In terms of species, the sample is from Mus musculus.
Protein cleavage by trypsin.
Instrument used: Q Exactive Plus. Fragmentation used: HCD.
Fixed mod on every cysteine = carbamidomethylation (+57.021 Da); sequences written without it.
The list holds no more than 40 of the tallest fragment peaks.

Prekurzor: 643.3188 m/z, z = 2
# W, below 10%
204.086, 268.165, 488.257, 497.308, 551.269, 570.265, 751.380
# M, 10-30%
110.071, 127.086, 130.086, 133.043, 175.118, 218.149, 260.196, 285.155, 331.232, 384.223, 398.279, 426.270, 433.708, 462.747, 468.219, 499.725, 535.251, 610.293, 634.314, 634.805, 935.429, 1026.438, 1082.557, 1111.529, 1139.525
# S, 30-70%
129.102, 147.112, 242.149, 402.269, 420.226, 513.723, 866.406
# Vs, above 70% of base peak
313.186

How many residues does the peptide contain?
Length: 10 residues.

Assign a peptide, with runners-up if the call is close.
{"HRQETVDCLK": "high, 99%"}

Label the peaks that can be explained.
Imm-H 110.071, y1-H2O 129.102, y1-NH3 130.086, Imm-C(cam) 133.043, y1 147.112, y2 260.196, y3 420.226, b7++ 433.708, b8++ 513.723, y4 535.251, b4 551.269, b9++ 570.265, y5 634.314, prec-NH3++ 634.805, b6 751.380, b7 866.406, b8 1026.438, a9 1111.529, b9 1139.525